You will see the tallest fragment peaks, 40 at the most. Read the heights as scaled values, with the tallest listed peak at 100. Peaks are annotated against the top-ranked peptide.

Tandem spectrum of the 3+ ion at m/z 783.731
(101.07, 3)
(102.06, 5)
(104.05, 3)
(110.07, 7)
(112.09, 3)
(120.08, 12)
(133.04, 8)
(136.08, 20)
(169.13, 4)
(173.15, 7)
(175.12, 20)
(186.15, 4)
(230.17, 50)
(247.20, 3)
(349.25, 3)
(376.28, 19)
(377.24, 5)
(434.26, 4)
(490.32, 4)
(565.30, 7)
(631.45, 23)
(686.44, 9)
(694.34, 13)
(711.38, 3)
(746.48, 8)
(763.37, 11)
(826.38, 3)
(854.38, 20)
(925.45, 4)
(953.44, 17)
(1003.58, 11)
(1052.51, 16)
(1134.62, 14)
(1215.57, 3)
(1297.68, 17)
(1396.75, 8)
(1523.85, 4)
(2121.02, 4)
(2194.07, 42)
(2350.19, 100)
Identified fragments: 230.17 [tag ion], 631.45 [y3], 854.38 [b5], 136.08 [imm(Y)], 175.12 [y1], 1297.68 [y9], 953.44 [b6], 1052.51 [b7], 1134.62 [y8], 694.34 [b4], 120.08 [imm(F)], 1003.58 [y7], 746.48 [y4], 1396.75 [y10], 133.04 [imm(C(cam))], 565.30 [b3], 377.24 [b1], 102.06 [imm(E)], 925.45 [a6], 434.26 [b2], 104.05 [imm(M)], 349.25 [a1], 112.09 [imm(R-NH3)], 826.38 [a5], 1215.57 [b8]
Putative peptide: [+229.1629]-FGMEC[+57.0215]VVYMGAEDVK[+229.1629]R (confidence 0.99)
Monoisotopic mass: 2348.1733 Da | Explained intensity: 57% | Backbone bonds with an ion: 12 of 15 | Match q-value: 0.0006 | Species: Cupriavidus necator | Observed mass: 2348.171 Da

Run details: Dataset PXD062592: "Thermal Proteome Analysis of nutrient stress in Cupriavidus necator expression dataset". Source species: Cupriavidus necator H16. The study examines how Cupriavidus necator H16 responds to nitrogen limitation, which induces PHA bioplastic production. Cells were grown 48 h in minimal gluconate medium with full or limited ammonium. They were compared by expression proteomics and by TMT-labelled thermal proteome profiling of intact cells across a heat gradient. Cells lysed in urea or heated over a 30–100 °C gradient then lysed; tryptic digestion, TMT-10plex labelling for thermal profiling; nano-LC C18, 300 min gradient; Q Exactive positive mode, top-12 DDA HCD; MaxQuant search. Recorded for this sample: strain: H16; material: cells. Proteolytic enzyme: trypsin. Instrument of acquisition: Q Exactive. Fragments with a clear isotope pattern were recalculated as singly charged ions.